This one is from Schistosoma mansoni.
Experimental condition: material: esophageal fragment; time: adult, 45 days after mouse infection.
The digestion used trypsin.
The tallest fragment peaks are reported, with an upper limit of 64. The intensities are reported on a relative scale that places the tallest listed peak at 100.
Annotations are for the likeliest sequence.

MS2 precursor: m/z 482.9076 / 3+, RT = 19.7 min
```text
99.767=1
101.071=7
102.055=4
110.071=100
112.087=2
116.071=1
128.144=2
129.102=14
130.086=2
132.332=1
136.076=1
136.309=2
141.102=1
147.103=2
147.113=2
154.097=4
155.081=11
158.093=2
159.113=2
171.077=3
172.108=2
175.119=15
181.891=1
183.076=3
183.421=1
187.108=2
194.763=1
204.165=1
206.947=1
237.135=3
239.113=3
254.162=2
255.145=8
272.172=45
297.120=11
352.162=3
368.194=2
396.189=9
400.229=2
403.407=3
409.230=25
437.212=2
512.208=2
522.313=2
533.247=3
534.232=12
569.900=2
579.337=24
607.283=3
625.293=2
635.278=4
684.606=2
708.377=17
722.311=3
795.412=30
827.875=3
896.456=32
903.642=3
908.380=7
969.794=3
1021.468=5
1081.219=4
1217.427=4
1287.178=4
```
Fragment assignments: 175.12: y_1 | 272.17: y_2 | 409.23: y_3 | 522.31: y_4 | 579.34: y_5 | 708.38: y_6 | 795.41: y_7 | 896.46: y_8 | 158.09: y_1-NH3 | 254.16: y_2-H2O | 255.15: y_2-NH3 | 183.08: b_2-NH3 | 297.12: b_3-H2O | 396.19: b_4-H2O | 533.25: b_5-H2O | 534.23: b_5-NH3 | 635.28: b_6-NH3 | 722.31: b_7-NH3 | 908.38: b_9-NH3 | 1021.47: b_10-NH3 | 101.07: a_1 | 172.11: a_2 | 237.14: int(VH) | 239.11: int(HT) | 352.16: int(DVH) | 437.21: int(EGLH) | 102.06: E immonium | 110.07: H immonium | 112.09: R-NH3 immonium
Hits:
1) QADVHTSEGLHPR (prob. 99%)
PTMs: none
Chemical formula: C60H95N21O21
Calculated mass: 1445.7011 Da
Precursor mass error: -0.1 ppm
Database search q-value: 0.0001
From protein: Putative chaperonin containing t-complex protein 1, zeta subunit, tcpz (G4V5L4)
Position in protein: 105-117
Taxon: Schistosoma mansoni
Measured neutral mass: 1445.701 Da
Residues whose order the peaks leave open: Q1-H5